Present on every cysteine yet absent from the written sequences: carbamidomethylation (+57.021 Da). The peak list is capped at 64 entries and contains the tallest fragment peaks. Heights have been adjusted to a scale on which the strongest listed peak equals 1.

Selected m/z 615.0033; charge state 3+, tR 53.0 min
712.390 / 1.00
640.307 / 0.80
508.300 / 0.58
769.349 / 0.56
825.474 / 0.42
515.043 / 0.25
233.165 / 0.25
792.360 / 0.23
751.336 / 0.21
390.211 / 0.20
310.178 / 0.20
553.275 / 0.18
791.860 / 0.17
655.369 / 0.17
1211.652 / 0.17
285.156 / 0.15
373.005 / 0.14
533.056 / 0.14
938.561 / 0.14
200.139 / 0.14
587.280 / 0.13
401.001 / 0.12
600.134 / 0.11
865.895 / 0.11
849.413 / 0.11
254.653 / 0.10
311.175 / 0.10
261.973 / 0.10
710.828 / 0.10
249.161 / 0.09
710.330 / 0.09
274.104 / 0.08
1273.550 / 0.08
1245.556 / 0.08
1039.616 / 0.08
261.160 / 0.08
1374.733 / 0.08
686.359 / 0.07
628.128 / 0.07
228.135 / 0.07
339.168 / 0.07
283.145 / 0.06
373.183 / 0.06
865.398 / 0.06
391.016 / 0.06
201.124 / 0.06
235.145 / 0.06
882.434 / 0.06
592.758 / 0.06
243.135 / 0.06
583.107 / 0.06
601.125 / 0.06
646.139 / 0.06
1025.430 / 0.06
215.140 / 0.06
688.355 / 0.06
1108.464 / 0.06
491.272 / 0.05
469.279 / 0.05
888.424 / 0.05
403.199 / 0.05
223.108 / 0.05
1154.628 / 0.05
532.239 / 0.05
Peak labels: 254.653 -> y4++; 274.104 -> internal GDT; 285.156 -> internal LGN; 339.168 -> b4-NH3; 469.279 -> b5; 491.272 -> y4-NH3; 508.300 -> y4; 655.369 -> y5; 712.390 -> y6; 825.474 -> y7; 888.424 -> b9-NH3; 938.561 -> y8; 1039.616 -> y9; 1154.628 -> y10; 1211.652 -> y11; 1374.733 -> y12
Top candidate: ALGNLYGDTLIGFPVHR 99%
Molecular formula: C85H131N23O23 | Precursor error: +5.0 ppm | Share of listed intensity explained: 35% | Bond coverage: 9 of 16 | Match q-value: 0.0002 | Protein match: Carboxylic ester hydrolase (LOC113509366, A0A6J1W7L5) | Location: 436-452 | Species: Galleria mellonella

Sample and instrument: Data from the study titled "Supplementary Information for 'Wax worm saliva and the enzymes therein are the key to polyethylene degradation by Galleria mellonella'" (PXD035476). The sample derives from Galleria mellonella. Sample details: material: saliva; time: larva; medium: beeswax. Proteins were digested with trypsin. Spectrometer: Q Exactive HF.